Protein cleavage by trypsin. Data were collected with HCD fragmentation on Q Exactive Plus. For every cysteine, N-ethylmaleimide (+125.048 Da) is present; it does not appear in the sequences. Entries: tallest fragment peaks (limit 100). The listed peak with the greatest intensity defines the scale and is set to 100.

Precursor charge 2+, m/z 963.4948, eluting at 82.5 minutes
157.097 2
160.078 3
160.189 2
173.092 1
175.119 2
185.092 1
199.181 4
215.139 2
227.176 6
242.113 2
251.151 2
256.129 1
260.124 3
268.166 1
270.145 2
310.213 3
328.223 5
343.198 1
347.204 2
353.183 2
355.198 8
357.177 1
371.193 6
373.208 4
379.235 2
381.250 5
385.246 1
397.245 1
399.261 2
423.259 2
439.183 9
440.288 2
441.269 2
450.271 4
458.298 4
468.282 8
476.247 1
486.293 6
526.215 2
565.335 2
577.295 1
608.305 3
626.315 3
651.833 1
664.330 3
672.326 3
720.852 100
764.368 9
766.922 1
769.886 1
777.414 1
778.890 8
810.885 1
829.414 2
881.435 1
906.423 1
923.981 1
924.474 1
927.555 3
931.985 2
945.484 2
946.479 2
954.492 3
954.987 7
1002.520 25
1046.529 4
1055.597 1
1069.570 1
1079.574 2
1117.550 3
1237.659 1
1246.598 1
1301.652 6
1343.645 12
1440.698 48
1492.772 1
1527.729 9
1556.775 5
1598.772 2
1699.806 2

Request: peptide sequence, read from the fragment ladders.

Taking the precursor at m/z 963.4948 with its charge of 2+, we get a neutral mass of 1924.975 Da.

y-ion series, C-terminus onward, starting at 19.018 (water plus a proton):
y1 175.119: +156.101 = R
y3 347.204: +172.085 = a gap that may be A + T (this step gives no order)
y4 476.247: +129.043 = E
y5 577.295: +101.048 = T
y6 664.330: +87.035 = S
y7 777.414: +113.084 = L/I
y9 1002.520: +225.106 = a gap that may be P + Q (this step gives no order)
y10 1117.550: +115.030 = D
y11 1246.598: +129.048 = E
y12 1343.645: +97.047 = P
y13 1440.698: +97.053 = P
y14 1527.729: +87.031 = S
y15 1598.772: +71.043 = A
y16 1699.806: +101.034 = T
Whole peptide (MH+) minus the last y ion: 226.18 = a mass that would fit L/I + L/I

From a start of one proton (1.007), the b ions read from the N-terminal end:
b2 227.176: +226.169 = a mass that would fit L/I + L/I
b3 328.223: +101.047 = T
b4 399.261: +71.038 = A
b5 486.293: +87.032 = S
b(n) 924.474: +438.181 = an unread stretch

Combined: <226.169>TASPPED<225.106>LSTE<172.085>R. These steps give only the mass of each gap. I and L are not distinguished.

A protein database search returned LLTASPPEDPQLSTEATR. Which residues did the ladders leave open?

The gap of 226.169 is LL, calculated 226.168.
The gap of 225.106 is PQ, calculated 225.111.
The gap of 172.085 is AT, calculated 172.085.
Its calculated mass is 1924.974 Da, and the precursor gives 1924.975.

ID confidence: high, 99%
Assignments:
int SP-CO: 157.097
int TA: 173.092
y1: 175.119
int SP: 185.092
a2: 199.181
int LT: 215.139
b2: 227.176
int TAS-H2O: 242.113
int ASP: 256.129
int TAS: 260.124
b3-H2O: 310.213
b3: 328.223
y3: 347.204
int ASPP: 353.183
int TASP: 357.177
int LTAS: 373.208
b4-H2O: 381.250
b4: 399.261
int PPED: 439.183
a5: 458.298
b5-H2O: 468.282
y4: 476.247
b5: 486.293
b6-H2O: 565.335
y5: 577.295
y6: 664.330
y12²⁺: 672.326
y13²⁺: 720.852
y14²⁺: 764.368
y7: 777.414
b9: 924.474
parent-H2O²⁺: 954.492
parent-NH3²⁺: 954.987
y9: 1002.520
y10: 1117.550
y11: 1246.598
y12: 1343.645
y13: 1440.698
y14: 1527.729
y15: 1598.772
y16: 1699.806